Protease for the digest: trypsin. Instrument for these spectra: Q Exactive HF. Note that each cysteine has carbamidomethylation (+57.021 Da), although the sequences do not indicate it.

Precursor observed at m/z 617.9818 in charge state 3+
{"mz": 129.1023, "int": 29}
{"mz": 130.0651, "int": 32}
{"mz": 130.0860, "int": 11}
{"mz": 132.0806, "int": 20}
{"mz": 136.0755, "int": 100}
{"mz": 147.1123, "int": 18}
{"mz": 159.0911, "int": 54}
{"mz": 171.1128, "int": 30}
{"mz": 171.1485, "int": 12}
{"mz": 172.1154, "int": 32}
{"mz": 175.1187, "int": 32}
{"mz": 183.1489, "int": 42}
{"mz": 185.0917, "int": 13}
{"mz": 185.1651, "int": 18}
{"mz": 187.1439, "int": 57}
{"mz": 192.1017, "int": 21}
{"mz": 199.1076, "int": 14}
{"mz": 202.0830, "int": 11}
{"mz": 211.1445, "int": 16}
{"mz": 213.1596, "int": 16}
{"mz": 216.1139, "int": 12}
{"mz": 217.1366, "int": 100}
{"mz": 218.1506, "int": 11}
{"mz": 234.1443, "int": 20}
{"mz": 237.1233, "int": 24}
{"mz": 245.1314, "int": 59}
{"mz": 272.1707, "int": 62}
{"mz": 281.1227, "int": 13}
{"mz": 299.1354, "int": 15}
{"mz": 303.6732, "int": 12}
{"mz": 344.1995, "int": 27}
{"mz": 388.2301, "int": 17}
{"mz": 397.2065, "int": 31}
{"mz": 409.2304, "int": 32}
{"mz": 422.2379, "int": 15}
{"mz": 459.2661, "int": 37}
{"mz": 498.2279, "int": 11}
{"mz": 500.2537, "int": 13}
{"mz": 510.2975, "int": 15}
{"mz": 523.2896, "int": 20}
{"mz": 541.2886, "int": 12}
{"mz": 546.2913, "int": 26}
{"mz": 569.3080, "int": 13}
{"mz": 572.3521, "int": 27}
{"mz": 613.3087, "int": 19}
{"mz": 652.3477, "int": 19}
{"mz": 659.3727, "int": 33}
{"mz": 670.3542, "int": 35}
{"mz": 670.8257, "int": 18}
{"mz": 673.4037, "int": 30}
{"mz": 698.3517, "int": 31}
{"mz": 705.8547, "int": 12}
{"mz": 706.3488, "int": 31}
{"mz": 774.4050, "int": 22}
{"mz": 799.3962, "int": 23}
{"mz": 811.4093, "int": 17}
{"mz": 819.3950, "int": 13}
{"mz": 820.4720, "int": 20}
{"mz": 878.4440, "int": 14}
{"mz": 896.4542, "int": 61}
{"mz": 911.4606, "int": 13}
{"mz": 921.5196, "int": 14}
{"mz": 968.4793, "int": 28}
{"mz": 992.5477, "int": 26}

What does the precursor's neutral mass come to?
It is 1850.924 Da, since (m/z − 1.00728) × 3 gives that value.

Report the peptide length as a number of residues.
17 residues.

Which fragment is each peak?
129.1023 y1-H2O; 130.0860 y1-NH3; 136.0755 immonium Y; 147.1123 y1; 199.1076 y3²⁺; 217.1366 a2; 234.1443 y2; 245.1314 b2; 281.1227 internal NSP-H2O; 299.1354 internal NSP; 344.1995 b3; 397.2065 y3; 500.2537 internal PTGMI; 698.3517 y6; 799.3962 y7; 878.4440 y8-H2O; 896.4542 y8

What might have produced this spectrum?
MIVLNSPSNPTGMIYSK
Match probability: 0.99

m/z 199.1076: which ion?
Ion: y3²⁺. m/z: 199.1076. Corresponds to the last 3 residues (YSK), charge 2+.

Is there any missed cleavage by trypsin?
Missed cleavages: none.

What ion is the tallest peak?
The m/z 217.1366 peak is a2, meaning the first 2 residues (MI), charge 1+, minus CO.

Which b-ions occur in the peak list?
b2 and b3.